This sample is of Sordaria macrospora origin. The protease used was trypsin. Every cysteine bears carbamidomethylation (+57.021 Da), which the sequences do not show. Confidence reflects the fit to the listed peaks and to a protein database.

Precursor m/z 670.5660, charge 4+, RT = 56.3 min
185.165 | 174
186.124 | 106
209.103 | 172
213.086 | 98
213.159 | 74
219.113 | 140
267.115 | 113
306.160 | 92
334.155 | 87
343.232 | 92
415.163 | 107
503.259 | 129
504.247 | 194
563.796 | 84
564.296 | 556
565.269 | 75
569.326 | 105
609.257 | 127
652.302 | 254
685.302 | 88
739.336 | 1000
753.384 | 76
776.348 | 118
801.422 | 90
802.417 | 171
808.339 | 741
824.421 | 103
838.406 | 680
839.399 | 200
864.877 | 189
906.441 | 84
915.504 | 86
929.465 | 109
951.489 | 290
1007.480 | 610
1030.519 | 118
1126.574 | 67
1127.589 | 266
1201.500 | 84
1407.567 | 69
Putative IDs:
1) AHEDGVKETM[Oxidation]SPAMDILVSSNFER | 0.85
Modified residues: oxidation on M10 | Molecular formula: C112H179N31O41S2 | Backbone bonds with an ion: 10 of 23 | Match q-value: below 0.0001
Fragment matches: y4 (565.27), y5 (652.30), y6 (739.34), y7 (838.41), y8 (951.49), b2 (209.10), b6 (609.26), b11 (1201.50), b13++ (685.30), b15++ (808.34), b16++ (864.88), internal-LV-CO (185.17), internal-LV (213.16), internal-PAMD (415.16)